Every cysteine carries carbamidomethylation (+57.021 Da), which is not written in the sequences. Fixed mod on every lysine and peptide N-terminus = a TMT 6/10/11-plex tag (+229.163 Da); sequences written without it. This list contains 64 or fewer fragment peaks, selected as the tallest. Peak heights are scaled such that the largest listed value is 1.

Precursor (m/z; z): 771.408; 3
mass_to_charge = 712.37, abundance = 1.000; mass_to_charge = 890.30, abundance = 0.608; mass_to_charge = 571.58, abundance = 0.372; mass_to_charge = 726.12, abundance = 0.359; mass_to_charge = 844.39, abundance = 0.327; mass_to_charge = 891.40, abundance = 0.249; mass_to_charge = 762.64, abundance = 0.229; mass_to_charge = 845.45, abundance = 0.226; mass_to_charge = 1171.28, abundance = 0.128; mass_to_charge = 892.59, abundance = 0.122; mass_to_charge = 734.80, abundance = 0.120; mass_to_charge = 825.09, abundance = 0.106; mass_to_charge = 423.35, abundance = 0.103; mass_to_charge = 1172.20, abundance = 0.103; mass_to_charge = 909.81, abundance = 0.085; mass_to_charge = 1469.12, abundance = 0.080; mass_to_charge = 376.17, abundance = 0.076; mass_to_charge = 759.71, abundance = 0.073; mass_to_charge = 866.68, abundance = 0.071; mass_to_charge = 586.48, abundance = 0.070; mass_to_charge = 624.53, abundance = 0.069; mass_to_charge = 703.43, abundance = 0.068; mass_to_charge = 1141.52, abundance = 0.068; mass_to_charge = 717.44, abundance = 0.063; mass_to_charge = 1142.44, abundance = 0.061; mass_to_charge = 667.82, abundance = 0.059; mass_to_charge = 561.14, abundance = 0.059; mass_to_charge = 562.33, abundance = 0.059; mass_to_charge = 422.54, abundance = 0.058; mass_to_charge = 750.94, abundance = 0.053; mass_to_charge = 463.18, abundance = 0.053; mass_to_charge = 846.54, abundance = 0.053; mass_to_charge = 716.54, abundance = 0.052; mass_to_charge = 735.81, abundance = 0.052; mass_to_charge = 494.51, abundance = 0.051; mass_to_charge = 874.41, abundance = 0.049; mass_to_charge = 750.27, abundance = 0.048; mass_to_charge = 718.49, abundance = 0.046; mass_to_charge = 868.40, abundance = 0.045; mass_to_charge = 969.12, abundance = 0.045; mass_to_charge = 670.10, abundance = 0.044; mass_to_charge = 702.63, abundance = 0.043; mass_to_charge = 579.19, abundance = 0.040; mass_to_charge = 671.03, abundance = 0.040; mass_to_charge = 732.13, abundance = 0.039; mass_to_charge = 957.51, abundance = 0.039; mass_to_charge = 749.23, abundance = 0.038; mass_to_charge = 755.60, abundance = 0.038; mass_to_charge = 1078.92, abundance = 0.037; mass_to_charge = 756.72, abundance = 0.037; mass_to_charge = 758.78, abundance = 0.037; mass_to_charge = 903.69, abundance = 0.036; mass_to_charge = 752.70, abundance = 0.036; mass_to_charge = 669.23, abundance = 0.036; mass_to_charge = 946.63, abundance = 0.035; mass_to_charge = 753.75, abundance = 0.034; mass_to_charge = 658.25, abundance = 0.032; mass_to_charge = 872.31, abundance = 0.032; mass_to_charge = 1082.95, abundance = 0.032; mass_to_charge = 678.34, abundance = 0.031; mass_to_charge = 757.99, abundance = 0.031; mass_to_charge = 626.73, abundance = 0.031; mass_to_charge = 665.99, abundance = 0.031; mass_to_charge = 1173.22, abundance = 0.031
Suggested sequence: ESSDNQPPSPSLPEELK
Certainty: fairly high, 90%
Matched intensity: 55% | Bonds covered: 5 of 16 | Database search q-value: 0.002 | Protein match: Capping protein-inhibiting regulator of actin dynamics (Cracd, Q5PR69) | Residues: 1068-1084 | Species: Mus musculus | Neutral mass: 2311.202 Da
Ion assignments:
376.17	y_1+
844.39	y_5+
957.51	y_6+
1141.52	y_8+
571.58	y_8++
712.37	y_11++
1171.28	b_9+
678.34	b_11++
734.80	b_12++
872.31	b_6-H2O+
726.12	b_12-H2O++
890.30	b_6+ or y_14++
845.45	y_5+ iso1
1142.44	y_8+ iso1
1172.20	b_9+ iso1

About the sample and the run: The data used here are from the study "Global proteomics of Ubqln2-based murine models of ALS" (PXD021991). The study's record names Homo sapiens and Mus musculus. Urea lysis, reduction/alkylation, methanol-chloroform precipitation, LysC/trypsin digestion, TMT10-plex labelling, basic-pH reversed-phase fractionation (12 fractions), nanoLC C18 with SPS-MS3 on an Orbitrap Fusion. The sample: material: hippocampus; tmt channels: Ubqln2 knockout and wild type littermates mixed; method: TMT10-plex SPS-MS3, Orbitrap Fusion; fraction: 7. The peptides come from proteins digested with trypsin. The fragments were produced by CID. Fragment masses are of low resolution, good to about 0.5 m/z.